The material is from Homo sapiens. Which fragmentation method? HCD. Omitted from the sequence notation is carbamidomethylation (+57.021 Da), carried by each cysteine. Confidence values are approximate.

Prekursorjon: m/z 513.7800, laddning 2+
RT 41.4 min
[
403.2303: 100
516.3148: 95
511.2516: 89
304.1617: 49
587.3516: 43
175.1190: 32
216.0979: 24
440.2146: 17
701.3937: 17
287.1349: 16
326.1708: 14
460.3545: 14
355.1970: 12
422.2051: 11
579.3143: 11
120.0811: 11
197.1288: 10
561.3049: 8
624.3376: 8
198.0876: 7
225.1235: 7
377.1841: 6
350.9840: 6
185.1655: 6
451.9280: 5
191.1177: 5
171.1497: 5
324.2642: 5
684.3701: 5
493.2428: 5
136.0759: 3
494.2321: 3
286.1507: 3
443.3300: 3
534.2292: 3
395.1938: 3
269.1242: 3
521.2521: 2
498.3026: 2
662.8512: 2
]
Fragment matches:
y1: 175.12
y2: 304.16
y3: 403.23
y4: 516.31
y5: 587.35
y6: 701.39
b2: 225.12
b3: 326.17
b4: 440.21
b5: 511.25
b6: 624.34
y2-H2O: 286.15
y2-NH3: 287.13
y4-H2O: 498.30
y6-NH3: 684.37
b4-H2O: 422.21
b5-H2O: 493.24
a2: 197.13
TN-H2O internal: 198.09
TN internal: 216.10
Candidate sequences:
1. [Gln->pyro-Glu]-QLTNALVER | 99%
Theoretical neutral mass: 1025.5506 Da; Precursor error: -5.0 ppm; Explained intensity: 83%; Organism: Homo sapiens; Precursor neutral mass: 1025.545 Da; Stretches of unproven order: Q1-L2